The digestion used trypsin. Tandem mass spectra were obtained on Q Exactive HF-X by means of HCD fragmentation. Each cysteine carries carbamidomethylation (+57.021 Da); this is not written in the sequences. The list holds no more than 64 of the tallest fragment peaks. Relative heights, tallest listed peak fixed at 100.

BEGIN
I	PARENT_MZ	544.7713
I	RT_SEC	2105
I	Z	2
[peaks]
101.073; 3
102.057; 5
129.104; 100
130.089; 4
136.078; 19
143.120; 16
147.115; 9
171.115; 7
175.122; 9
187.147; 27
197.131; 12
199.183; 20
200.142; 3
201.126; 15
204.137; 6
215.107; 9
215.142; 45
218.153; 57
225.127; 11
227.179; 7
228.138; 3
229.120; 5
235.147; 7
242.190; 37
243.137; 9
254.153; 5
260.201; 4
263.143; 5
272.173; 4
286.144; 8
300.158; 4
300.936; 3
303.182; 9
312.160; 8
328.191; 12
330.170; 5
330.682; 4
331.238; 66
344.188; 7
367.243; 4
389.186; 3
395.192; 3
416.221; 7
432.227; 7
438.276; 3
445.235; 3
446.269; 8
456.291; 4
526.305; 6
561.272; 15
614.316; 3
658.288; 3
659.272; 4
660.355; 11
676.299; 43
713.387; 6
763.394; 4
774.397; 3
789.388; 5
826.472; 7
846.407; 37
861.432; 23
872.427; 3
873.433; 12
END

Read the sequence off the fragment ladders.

Precursor at m/z 544.7713 and 2+, hence neutral mass 1087.528 Da.

With water plus a proton (19.018) as the starting point, the y ladder from the C-terminus reads:
y1 175.122: +156.104 = R
y2 303.182: +128.060 = Q
y3 432.227: +129.045 = E
y4 561.272: +129.045 = E
y5 676.299: +115.027 = D
y6 789.388: +113.089 = L/I
y7 846.407: +57.019 = G
Remaining mass between the last y ion and MH+: 242.13 = a gap that may be E + L/I, or K + N (this step gives no order)

From the N-terminus, the b series, with one proton (1.007) as its origin:
b2 243.137: +242.130 = a gap that may be E + L/I, or K + N (this step gives no order)
b3 300.158: +57.021 = G

Partial sequence: <242.130>GLDEEQR. I and L are not distinguished.

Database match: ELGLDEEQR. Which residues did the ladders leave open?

242.130 = EL (calculated 242.127)
The peptide's calculated mass is 1087.515 Da.

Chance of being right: 0.99
Peak identities: immonium Q (101.073), a1+ (102.057), y1+ (175.122), a2+ (215.142), b2-H2O+ (225.127), b2+ (243.137), int(GLD) (286.144), b3+ (300.158), y2+ (303.182), y6++ (395.192), y3+ (432.227), y4+ (561.272), y5-H2O+ (658.288), y5-NH3+ (659.272), y5+ (676.299), y6+ (789.388), y7+ (846.407)